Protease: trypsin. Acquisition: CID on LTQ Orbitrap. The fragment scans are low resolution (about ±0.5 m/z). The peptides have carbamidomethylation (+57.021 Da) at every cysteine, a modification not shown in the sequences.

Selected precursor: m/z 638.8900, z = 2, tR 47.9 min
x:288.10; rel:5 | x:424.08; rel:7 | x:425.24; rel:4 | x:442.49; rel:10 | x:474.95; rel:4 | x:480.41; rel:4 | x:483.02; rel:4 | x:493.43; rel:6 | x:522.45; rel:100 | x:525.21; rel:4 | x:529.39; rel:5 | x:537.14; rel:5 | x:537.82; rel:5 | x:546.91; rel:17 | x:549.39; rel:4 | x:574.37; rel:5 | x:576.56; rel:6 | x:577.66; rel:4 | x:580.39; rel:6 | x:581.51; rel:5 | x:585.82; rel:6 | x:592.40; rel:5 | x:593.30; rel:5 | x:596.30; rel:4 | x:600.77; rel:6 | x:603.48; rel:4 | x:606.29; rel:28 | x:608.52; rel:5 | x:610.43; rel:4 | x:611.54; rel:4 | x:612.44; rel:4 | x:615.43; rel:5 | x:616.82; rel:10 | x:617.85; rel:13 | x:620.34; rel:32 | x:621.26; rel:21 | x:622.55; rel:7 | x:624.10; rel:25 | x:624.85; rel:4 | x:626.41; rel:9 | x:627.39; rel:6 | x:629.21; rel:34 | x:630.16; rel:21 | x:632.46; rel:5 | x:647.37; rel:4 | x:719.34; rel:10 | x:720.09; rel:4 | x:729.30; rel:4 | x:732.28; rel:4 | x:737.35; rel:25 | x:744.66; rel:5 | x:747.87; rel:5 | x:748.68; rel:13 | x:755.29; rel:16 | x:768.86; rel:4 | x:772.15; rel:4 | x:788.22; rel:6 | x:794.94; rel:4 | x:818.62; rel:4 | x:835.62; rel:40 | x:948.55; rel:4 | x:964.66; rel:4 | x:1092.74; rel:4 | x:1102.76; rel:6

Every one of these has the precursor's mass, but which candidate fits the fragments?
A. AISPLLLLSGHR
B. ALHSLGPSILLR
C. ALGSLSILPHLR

Candidate C. b and y ions with a match: 4 for A, 7 for B and 14 for C.

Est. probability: 99%
Peak identities:
522.45,y4
835.62,y7
546.91,y10++
748.68,y6
442.49,b5
1102.76,b11
529.39,b6
1092.74,y10
818.62,y7-NH3